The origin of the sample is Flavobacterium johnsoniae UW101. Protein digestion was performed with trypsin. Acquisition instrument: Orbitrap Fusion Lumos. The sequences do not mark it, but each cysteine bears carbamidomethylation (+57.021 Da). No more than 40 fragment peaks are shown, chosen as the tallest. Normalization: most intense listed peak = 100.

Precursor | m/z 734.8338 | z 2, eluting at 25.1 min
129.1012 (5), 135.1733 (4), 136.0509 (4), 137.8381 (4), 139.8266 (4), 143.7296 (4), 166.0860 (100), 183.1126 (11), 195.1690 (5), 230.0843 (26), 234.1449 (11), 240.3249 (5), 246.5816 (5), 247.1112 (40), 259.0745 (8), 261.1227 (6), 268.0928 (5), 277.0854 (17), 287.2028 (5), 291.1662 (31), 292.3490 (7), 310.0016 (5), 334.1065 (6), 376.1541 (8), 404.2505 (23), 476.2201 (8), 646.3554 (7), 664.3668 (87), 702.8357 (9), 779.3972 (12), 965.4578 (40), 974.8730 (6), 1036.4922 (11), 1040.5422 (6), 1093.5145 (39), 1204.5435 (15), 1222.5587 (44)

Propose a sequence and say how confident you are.
  VM(+15.99)EGAGEDPYLGSK (firm, 99%)

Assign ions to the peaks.
y1-H2O 129.10; b2-CH4SO 183.11; y2 234.14; b2 247.11; internal M(+15.99)E-H2O 259.07; internal PY 261.12; internal M(+15.99)E 277.09; y3 291.17; internal M(+15.99)EG 334.11; b3 376.15; y4 404.25; y6-H2O 646.36; y6 664.37; precursor-CH4SO++ 702.84; y7 779.40; y9 965.46; y10 1036.49; y11 1093.51; y12-H2O 1204.54; y12 1222.56

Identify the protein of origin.
beta-glucosidase (Fjoh_4963, A5FA08), residues 178 to 191 (shared; other genes: 1).

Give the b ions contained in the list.
b2 and b3.

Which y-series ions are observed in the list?
y2, y3, y4, y6, y7, y9, y10, y11 and y12.

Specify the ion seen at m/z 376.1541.
The peak at m/z 376.1541 belongs to b3, i.e. the first 3 residues (VME), charge 1+.